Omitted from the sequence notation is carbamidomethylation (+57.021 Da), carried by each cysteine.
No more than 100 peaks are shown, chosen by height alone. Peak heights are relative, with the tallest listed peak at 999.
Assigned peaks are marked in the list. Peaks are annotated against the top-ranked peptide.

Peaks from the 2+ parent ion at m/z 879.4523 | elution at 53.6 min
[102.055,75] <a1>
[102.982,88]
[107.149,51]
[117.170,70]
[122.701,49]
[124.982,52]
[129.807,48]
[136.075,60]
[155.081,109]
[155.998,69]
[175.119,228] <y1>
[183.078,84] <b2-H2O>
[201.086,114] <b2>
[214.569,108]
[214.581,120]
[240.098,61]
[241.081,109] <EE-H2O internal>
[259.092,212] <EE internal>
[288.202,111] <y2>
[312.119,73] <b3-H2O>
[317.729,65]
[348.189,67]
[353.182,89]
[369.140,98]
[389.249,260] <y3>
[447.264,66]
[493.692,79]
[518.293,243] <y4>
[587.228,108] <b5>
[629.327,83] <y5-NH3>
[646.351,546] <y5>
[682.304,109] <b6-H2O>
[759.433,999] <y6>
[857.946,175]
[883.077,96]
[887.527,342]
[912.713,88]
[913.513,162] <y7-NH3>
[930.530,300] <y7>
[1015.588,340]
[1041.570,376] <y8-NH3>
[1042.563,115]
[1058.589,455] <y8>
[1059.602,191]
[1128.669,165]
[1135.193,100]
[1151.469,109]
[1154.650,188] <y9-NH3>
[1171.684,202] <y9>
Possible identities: {"EAEEQLQK(carb)LQETLR": "90%"}
Modified residues: carbamylation on K8 | Chemical formula: C73H124N22O28 | Explained intensity: 62% | Cleavages seen: 10 of 13 | From protein: Plectin (Plec, Q9QXS1) | Precursor neutral mass: 1756.890 Da | Order taken from the database: E1-A2, E3-Q5

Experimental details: Taxonomy: Mus musculus. Sample conditions: genotype: PABPN1 knockdown (shRNA); extract: acetyl-lysine peptide enrichment. The peptides result from digestion with trypsin. Tandem mass spectra were obtained on Q Exactive.